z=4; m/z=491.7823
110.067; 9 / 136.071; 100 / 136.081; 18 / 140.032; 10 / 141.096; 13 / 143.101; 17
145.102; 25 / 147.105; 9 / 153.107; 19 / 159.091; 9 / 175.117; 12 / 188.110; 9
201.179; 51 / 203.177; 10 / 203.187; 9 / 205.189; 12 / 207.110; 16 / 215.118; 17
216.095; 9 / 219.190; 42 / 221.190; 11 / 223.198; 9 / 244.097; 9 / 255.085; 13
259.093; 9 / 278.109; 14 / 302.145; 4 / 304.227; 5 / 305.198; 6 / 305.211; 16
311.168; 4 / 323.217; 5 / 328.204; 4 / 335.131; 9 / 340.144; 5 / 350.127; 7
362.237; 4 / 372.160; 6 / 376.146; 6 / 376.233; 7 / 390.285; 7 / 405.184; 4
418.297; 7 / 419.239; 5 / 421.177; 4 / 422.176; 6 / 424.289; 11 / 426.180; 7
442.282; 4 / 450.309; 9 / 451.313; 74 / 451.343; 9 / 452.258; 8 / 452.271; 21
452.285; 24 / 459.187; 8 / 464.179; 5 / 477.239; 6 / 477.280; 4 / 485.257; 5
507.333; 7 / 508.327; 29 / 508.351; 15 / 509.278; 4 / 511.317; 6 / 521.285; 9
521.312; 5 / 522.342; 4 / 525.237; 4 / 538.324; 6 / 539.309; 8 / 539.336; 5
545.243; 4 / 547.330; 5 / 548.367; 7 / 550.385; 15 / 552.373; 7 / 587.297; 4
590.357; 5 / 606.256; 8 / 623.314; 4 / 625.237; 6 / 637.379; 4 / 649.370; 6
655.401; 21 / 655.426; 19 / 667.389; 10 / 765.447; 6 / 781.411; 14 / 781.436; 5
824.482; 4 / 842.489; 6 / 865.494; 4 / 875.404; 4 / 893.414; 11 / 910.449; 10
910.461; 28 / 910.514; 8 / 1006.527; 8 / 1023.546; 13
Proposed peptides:
#1 (itraq8)-FSQNEIVEYVK(itraq8), 0.99
Calculated monoisotopic mass: 1963.0876 Da
Share of listed intensity explained: 22%
Bond coverage: 9 of 10
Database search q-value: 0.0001
Taxon: Arachis hypogaea
Measured neutral mass: 1963.100 Da
Order not shown by the fragments: E8-Y9
Ion assignments:
305.211,cleaved tag
424.289,a(1)
451.313,y(1)
452.285,b(1)
511.317,a(2)
521.312,b(2)-H2O
539.309,b(2)
550.385,y(2)
649.370,y(8)^2
781.411,b(4)
824.482,y(4)-H2O
842.489,y(4)
893.414,b(5)-NH3
910.461,b(5)
1006.527,b(6)-NH3
1023.546,b(6)

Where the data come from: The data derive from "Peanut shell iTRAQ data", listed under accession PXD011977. The sample comes from Arachis hypogaea. Sample conditions: run type: fraction series; material: shell; extract: high-pH reversed-phase peptide fraction; itraq channels: mixed treatment conditions. Protein cleavage by trypsin. Mass spectrometer used: TripleTOF 5600.